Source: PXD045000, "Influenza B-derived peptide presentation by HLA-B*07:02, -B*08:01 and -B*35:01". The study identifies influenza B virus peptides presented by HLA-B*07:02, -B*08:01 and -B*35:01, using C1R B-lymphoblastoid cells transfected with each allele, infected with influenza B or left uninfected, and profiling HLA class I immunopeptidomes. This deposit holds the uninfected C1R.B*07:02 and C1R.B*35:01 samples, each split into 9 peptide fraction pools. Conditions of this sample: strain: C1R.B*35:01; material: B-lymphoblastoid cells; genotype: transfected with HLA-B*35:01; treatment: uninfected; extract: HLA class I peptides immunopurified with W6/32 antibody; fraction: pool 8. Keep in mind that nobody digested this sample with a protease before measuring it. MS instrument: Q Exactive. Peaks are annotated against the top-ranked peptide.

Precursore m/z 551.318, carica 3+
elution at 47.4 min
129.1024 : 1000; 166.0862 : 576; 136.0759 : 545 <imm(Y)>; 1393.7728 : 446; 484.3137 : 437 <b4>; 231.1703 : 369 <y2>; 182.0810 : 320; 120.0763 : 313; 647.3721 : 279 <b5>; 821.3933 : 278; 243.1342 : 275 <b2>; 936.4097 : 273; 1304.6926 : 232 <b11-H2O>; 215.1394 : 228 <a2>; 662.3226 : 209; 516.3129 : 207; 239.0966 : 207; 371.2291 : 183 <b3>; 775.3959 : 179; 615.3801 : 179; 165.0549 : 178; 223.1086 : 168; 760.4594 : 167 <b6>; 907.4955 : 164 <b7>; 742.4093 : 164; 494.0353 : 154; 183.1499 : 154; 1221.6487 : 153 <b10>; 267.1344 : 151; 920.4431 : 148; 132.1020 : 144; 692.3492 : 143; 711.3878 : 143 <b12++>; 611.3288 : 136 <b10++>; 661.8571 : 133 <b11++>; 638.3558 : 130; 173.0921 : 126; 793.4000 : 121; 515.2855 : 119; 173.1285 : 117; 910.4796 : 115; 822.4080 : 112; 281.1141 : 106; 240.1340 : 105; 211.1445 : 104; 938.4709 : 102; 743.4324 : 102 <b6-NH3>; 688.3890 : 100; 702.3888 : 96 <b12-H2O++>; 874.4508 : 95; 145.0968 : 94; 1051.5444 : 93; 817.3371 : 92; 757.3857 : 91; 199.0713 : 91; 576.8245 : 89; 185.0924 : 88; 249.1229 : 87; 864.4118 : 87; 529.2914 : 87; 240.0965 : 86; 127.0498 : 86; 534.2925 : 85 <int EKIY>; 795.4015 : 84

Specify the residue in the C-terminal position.
Valine [V].

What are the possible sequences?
{"IEKIYIM[+15.9949]KADTVIV": "99%"}

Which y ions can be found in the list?
y2.